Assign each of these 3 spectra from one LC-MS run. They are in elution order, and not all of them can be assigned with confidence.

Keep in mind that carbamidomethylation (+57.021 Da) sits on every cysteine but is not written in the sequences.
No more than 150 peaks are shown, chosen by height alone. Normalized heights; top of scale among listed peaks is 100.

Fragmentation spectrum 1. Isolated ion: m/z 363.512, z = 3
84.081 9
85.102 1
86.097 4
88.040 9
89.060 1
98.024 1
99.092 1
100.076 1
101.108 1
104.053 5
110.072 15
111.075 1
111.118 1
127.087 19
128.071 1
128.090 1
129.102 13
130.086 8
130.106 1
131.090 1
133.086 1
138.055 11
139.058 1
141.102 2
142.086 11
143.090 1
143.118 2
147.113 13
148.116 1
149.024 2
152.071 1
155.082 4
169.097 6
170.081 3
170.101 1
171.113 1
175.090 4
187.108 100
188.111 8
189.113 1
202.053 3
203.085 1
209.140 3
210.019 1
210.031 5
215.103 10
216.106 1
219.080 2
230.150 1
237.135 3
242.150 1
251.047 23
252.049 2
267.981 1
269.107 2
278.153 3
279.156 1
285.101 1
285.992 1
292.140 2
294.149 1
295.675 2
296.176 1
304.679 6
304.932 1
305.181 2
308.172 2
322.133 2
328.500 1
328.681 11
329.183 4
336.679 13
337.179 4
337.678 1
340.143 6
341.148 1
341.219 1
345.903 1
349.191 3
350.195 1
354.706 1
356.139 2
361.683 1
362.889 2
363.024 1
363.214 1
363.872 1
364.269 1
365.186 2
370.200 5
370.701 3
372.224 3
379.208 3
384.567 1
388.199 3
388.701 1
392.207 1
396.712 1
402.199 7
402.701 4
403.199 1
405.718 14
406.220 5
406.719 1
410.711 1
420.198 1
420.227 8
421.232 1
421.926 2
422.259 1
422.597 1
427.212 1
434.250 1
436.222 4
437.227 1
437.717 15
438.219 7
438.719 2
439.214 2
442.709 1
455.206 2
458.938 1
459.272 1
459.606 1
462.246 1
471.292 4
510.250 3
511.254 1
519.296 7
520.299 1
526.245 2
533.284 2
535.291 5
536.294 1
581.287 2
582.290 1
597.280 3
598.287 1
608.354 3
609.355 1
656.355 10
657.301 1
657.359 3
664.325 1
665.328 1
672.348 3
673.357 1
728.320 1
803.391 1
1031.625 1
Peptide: DVAM(+15.99)HVAAMK (confidence 0.95)
Calculated mass: 1087.5154 Da
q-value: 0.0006
Interpreted peaks:
mz,ion
84.081,Imm-K-NH3
88.040,a1
101.108,Imm-K
104.053,Imm-M
110.072,Imm-H
111.075,Imm-H M+1
129.102,y1-H2O
130.086,y1-NH3
130.106,y1-H2O M+1
131.090,y1-NH3 M+1
143.118,int(VA-CO)
147.113,y1
148.116,y1 M+1
171.113,int(VA)
175.090,int(AM-CO)
187.108,a2
188.111,a2 M+1
189.113,a2 M+2
203.085,int(AM)
209.140,int(HV-CO)
215.103,b2
216.106,b2 M+1
219.080,int(AM(+15.99))
237.135,int(HV)
242.150,int(VAA)
278.153,y2
279.156,y2 M+1
285.101,int(M(+15.99)H)
308.172,int(HVA)
328.681,y6++
329.183,y6++ M+1
349.191,y3
350.195,y3 M+1
356.139,int(AM(+15.99)H)
370.200,y7-CH4SO++
370.701,y7-CH4SO++ M+1
379.208,int(HVAA)
402.199,y7++
402.701,y7++ M+1
403.199,y7++ M+2
405.718,y8-CH4SO++
406.220,y8-CH4SO++ M+1
406.719,y8-CH4SO++ M+2
420.227,y4
421.232,y4 M+1
437.717,y8++
438.219,y8++ M+1
438.719,y8++ M+2
455.206,int(VAM(+15.99)H)
519.296,y5
520.299,y5 M+1
656.355,y6
657.359,y6 M+1
803.391,y7

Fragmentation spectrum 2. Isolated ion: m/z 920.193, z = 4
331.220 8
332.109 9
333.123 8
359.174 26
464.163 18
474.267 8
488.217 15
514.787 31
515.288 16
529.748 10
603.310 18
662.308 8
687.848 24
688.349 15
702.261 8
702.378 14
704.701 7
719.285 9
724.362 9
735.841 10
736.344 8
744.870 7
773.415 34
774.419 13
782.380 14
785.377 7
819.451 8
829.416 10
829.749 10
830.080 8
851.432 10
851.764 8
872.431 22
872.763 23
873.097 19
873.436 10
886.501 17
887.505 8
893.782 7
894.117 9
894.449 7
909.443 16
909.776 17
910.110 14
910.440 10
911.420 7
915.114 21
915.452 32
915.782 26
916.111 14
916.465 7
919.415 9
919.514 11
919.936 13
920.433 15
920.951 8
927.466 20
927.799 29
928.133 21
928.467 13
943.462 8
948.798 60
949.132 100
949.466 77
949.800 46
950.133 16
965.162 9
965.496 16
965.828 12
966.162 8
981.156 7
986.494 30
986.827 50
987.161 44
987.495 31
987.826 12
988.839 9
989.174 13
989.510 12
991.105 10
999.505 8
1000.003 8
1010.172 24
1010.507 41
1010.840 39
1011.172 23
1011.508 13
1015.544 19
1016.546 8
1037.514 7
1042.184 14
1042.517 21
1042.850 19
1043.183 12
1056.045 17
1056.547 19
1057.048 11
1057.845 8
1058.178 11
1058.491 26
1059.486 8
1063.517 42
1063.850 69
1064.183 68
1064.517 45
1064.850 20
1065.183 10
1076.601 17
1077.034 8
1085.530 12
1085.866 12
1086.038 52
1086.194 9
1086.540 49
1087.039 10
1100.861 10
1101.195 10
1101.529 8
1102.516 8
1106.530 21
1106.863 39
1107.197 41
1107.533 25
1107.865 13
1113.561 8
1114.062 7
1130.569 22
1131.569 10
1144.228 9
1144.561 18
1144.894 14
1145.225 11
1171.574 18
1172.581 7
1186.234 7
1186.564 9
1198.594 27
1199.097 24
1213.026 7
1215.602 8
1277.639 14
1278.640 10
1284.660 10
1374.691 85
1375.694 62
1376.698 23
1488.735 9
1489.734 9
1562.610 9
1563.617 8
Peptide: MNLECALTQEM(+15.99)LDIACEIRPQDVCLVPERR at M+2 (confidence 0.50); alternatively MNLECAITQEM(+15.99)LDIACEIRPQDVCLVPERR at M+2 (confidence 0.50)
I/L variants: identical fragment masses.
Interpreted peaks, taking the likeliest candidate:
mz,ion
331.220,y2
359.174,b3
488.217,b4
514.787,y8++
515.288,y8++ M+1
702.261,b6-NH3
719.285,b6
819.451,y13++
829.416,y20+++
829.749,y20+++ M+1
830.080,y20+++ M+2
872.431,y21+++
872.763,y21+++ M+1
873.097,y21+++ M+2
873.436,y21+++ M+3
915.114,y22+++
915.452,y22+++ M+1
915.782,y22+++ M+2
916.111,y22+++ M+3
948.798,y23+++
949.132,y23+++ M+1
949.466,y23+++ M+2
949.800,y23+++ M+3
986.494,y24+++
986.827,y24+++ M+1
987.161,y24+++ M+2
987.495,y24+++ M+3
999.505,y16++
1000.003,y16++ M+1
1010.172,y25+++
1010.507,y25+++ M+1
1010.840,y25+++ M+2
1011.172,y25+++ M+3
1056.045,y17++
1056.547,y17++ M+1
1057.048,y17++ M+2
1063.517,y26+++
1063.850,y26+++ M+1
1064.183,y26+++ M+2
1064.517,y26+++ M+3
1106.530,y27+++
1106.863,y27+++ M+1
1107.197,y27+++ M+2
1107.533,y27+++ M+3
1113.561,y18++
1114.062,y18++ M+1
1144.228,y28+++
1144.561,y28+++ M+1
1144.894,y28+++ M+2
1145.225,y28+++ M+3

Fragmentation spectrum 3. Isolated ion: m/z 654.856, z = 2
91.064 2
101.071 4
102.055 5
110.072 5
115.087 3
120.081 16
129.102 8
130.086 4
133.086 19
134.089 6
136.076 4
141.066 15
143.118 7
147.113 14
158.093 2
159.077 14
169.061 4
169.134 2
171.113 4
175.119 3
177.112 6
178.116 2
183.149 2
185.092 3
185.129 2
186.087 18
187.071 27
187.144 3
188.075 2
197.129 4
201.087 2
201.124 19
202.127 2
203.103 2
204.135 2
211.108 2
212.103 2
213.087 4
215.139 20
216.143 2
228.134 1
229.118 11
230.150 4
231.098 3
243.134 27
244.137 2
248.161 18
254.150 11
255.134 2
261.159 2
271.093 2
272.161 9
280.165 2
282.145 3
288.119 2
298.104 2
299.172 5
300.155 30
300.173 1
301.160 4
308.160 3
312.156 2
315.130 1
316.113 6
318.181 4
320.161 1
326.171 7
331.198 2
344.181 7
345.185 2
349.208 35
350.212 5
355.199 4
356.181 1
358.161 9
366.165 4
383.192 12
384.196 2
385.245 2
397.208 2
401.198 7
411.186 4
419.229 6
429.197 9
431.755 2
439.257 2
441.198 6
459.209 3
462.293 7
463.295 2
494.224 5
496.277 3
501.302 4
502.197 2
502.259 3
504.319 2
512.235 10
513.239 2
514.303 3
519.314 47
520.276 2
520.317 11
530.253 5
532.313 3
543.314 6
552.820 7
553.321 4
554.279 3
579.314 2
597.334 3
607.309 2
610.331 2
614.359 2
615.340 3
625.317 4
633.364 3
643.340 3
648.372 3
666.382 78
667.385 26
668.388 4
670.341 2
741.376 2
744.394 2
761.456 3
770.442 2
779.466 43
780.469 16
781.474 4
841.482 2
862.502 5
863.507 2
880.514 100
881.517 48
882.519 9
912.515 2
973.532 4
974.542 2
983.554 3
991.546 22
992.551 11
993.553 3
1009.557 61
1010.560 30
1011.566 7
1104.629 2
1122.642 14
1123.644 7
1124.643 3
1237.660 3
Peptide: AN(+0.98)LETLFGLTTK (confidence 0.98)
Calculated mass: 1307.6973 Da
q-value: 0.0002
Interpreted peaks:
mz,ion
102.055,Imm-E
120.081,Imm-F
129.102,y1-H2O
130.086,y1-NH3
143.118,int(GL-CO)
147.113,y1
159.077,a2
169.061,b2-H2O
171.113,int(GL)
185.092,int(TT-H2O)
187.071,b2
187.144,int(TL-CO)
188.075,b2 M+1
197.129,int(TL-H2O)
201.124,int(N(+0.98)L-CO)
202.127,int(N(+0.98)L-CO) M+1
203.103,int(TT)
213.087,int(ET-H2O)
215.139,int(TL)
216.143,int(TL) M+1
229.118,int(N(+0.98)L)
230.150,y2-H2O
231.098,int(ET)
243.134,int(LE)
244.137,int(LE) M+1
248.161,y2
261.159,int(LF)
272.161,a3
282.145,b3-H2O
300.155,b3
301.160,b3 M+1
318.181,int(LFG)
326.171,int(LET-H2O)
331.198,y3-H2O
344.181,int(LET)
345.185,int(LET) M+1
349.208,y3
350.212,y3 M+1
358.161,int(N(+0.98)LE)
411.186,b4-H2O
419.229,int(TLFG)
429.197,b4
431.755,y8-H2O++
459.209,int(N(+0.98)LET)
462.293,y4
463.295,y4 M+1
496.277,y9-H2O++
501.302,y5-H2O
512.235,b5-H2O
513.239,b5-H2O M+1
519.314,y5
520.317,y5 M+1
552.820,y10-H2O++
553.321,y10-H2O++ M+1
610.331,y11-H2O++
625.317,b6-H2O
648.372,y6-H2O
666.382,y6
667.385,y6 M+1
668.388,y6 M+2
761.456,y7-H2O
779.466,y7
780.469,y7 M+1
781.474,y7 M+2
862.502,y8-H2O
863.507,y8-H2O M+1
880.514,y8
881.517,y8 M+1
882.519,y8 M+2
991.546,y9-H2O
992.551,y9-H2O M+1
993.553,y9-H2O M+2
1009.557,y9
1010.560,y9 M+1
1011.566,y9 M+2
1104.629,y10-H2O
1122.642,y10
1123.644,y10 M+1
1124.643,y10 M+2
1237.660,y11

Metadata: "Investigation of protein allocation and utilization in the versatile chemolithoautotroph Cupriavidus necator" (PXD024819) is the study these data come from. Material from Cupriavidus necator H16 was analysed. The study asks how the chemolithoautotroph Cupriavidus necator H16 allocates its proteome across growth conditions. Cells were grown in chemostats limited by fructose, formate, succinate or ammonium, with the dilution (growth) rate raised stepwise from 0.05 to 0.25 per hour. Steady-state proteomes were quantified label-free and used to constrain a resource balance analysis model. Recorded for this sample: strain: H16 (DSM 428); genome: GCA_000009285.2; material: whole cells; setting: chemostat steady state; medium: minimal medium, ammonium limitation (fructose carbon source); dilution rate: 0.25 per hour. The sample was digested using trypsin. These are HCD spectra acquired on Q Exactive HF.